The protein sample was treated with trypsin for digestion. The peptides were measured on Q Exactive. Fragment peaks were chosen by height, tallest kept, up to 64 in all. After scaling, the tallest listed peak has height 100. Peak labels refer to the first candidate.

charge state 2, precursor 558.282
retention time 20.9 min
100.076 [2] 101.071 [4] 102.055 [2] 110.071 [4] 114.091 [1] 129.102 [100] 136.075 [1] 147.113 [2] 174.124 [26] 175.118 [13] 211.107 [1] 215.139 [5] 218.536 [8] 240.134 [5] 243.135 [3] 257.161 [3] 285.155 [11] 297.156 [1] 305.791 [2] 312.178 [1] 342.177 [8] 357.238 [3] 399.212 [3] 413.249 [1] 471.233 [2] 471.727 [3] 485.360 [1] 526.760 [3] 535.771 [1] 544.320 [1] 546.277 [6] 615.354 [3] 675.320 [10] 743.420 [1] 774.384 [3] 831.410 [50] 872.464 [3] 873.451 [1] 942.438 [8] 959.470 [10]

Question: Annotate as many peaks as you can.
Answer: y(1)+ +R = 175.12; y(2)+ +H = 312.18; y(3)+ +S = 399.21; y(4)+ +F = 546.28; y(5)+ +E = 675.32; y(6)+ +V = 774.38; y(7)+ +G = 831.41; y(8)+ +Q = 959.47; b(2)+ +[Carbamidomethyl]-VQ = 285.16; b(3)+ +G = 342.18; y(8)-NH3+ = 942.44; y(8)-NH3++ = 471.73; a(1)+ = 129.10; a(2)+ = 257.16; immonium Q = 101.07; immonium E = 102.06; immonium H = 110.07

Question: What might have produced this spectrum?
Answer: [Carbamidomethyl]-VQGVEFSHR (prob. 90%)

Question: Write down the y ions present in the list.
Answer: y1, y2, y3, y4, y5, y6, y7 and y8.

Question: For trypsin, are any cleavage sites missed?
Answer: None were missed.

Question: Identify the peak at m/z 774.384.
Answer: m/z 774.384 corresponds to y(6)+, i.e. the last 6 residues (VEFSHR), charge 1+.

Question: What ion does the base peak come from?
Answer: m/z 129.102: a(1)+, the first residue (V), charge 1+, minus CO.